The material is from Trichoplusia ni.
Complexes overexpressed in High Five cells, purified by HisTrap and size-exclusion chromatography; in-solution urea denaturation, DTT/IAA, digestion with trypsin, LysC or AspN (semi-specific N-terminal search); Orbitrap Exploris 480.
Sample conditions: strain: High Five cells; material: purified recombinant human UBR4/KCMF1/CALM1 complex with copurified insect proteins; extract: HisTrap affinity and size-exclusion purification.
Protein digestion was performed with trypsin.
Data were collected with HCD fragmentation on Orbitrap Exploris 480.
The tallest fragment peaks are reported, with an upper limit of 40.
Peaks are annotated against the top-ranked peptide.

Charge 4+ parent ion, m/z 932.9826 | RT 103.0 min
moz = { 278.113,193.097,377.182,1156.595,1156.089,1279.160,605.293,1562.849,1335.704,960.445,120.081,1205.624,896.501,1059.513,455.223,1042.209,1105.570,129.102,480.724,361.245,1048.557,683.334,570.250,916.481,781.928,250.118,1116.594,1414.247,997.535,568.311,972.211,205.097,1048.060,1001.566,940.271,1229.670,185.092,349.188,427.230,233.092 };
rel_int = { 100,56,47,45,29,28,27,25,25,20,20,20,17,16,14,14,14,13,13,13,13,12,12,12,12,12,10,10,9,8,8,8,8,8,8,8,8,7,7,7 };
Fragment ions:
- 361.25: y3 +TIK
- 1001.57: y9
- 1116.59: y10 +D
- 1229.67: y11 +I
- 1562.85: y14 +PVH
- 781.93: y14^2
- 896.50: y16^2 +TK
- 997.54: y18^2 +SD
- 1048.06: y19^2 +T
- 1105.57: y20^2 +D
- 1156.09: y21^2 +T
- 1205.62: y22^2 +V
- 1279.16: y23^2 +F
- 1335.70: y24^2 +I
- 1042.21: y29^3
- 278.11: b2 +[Carbamidomethyl]-YG
- 377.18: b3 +V
- 605.29: b5 +ID
- 960.45: b9
- 1059.51: b10 +V
- 129.10: y1-H2O
- 193.10: a1
- 250.12: a2
- 349.19: a3
- 185.09: internal PS
- 455.22: internal PSNGV
- 568.31: internal PSNGVI
- 120.08: imm F
- 1048.56: y19^2+i
- 1156.60: y21^2+i
Sequences that fit: {"[Carbamidomethyl]-YGVIDPSNGVIFVTDTSDTKPVHIDENNGLITIK": "75%"}